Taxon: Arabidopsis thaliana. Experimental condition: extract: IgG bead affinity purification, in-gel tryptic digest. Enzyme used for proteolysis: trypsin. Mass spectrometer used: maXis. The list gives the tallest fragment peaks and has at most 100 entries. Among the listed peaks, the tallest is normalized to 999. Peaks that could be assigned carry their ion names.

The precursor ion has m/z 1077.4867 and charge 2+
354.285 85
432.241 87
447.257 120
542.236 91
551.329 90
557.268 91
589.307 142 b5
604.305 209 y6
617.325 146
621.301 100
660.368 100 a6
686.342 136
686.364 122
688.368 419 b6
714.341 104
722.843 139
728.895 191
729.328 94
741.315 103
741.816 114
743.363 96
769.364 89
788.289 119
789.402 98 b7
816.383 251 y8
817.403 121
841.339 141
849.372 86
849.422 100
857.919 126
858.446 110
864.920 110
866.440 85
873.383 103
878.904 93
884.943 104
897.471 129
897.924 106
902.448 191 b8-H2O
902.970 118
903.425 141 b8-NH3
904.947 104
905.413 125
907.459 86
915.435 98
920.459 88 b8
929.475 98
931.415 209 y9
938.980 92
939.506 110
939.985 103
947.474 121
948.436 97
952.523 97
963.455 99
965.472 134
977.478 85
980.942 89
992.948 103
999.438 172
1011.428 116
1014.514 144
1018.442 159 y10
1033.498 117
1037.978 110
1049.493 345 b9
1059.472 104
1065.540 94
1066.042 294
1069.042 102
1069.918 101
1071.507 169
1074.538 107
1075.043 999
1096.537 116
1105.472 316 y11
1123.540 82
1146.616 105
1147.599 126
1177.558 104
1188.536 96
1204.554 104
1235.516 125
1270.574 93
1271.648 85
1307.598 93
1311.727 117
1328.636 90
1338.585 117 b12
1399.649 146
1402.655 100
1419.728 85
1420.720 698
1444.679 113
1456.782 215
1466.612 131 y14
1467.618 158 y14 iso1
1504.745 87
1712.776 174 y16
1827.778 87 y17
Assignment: NLVDFVTMESSDPDPSTGSR
Posterior probability: 0.99
PTMs: none
Theoretical neutral mass: 2152.9583 Da
Mass error: +0.3 ppm
Matched intensity: 24%
Bonds covered: 11 of 19
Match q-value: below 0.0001